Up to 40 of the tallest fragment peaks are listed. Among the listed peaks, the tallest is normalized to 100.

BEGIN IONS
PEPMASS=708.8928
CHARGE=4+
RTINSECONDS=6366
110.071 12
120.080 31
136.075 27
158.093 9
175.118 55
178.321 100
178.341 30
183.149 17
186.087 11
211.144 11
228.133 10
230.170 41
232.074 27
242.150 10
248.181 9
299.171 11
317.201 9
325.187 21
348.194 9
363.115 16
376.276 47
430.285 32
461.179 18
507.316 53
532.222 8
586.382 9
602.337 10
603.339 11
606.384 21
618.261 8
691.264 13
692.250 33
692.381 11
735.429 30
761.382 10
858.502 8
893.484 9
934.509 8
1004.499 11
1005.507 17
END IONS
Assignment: LAYVAAGDLAPINAFIGGLAAQEVMK[+229.1629]
Confidence: fairly confident
Mods: a TMT 6/10/11-plex tag on K26 | Elemental formula: C127[13C]4H211N30[15N]O36S | Explained intensity: 39% | Backbone bonds with an ion: 6 of 25 | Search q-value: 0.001 | Protein: Ubiquitin-like modifier-activating enzyme 1 (UBA1, P22314) | Location: 386-411 | Species: Homo sapiens | Observed mass: 2831.542 Da
Assignments: 120.080: immonium F; 136.075: immonium Y; 228.133: internal IGG; 230.170: cleaved tag; 242.150: internal VAA; 299.171: internal INA; 325.187: internal PIN; 348.194: b3; 376.276: y1; 507.316: y2; 606.384: y3; 735.429: y4; 761.382: b8

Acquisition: This one is from Homo sapiens. Sample details: material: cultured cells. For digestion, trypsin was used. Instrument: Orbitrap Fusion Lumos; fragmentation: HCD.